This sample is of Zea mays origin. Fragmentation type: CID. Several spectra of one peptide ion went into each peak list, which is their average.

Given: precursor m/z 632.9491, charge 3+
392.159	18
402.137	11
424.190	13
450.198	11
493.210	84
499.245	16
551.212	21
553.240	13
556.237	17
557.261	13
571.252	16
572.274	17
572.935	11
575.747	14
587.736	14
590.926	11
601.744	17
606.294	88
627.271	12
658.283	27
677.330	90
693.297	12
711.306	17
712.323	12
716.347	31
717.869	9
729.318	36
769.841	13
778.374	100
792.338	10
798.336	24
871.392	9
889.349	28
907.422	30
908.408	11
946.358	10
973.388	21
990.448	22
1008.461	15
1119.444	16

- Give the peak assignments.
  392.159 y3
493.210 y4
606.294 y5
677.330 y6
778.374 y7
907.422 y8
1008.461 y9
424.190 b4
571.252 b5
658.283 b6
729.318 b7
889.349 b8
1119.444 b10
990.448 y9-H2O
575.747 y10-H2O^2+
553.240 b5-H2O
711.306 b7-H2O
551.212 b10-H2O^2+
601.744 b11-H2O^2+
627.271 prec-NH3^3+

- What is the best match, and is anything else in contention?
  GHQTFSAC(+57.02)TETALTGC(+57.02)R, probability 0.99

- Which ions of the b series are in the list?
  b4, b5, b6, b7, b8 and b10.

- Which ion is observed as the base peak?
  m/z 778.374 represents y7, namely the last 7 residues (TALTGCR), charge 1+.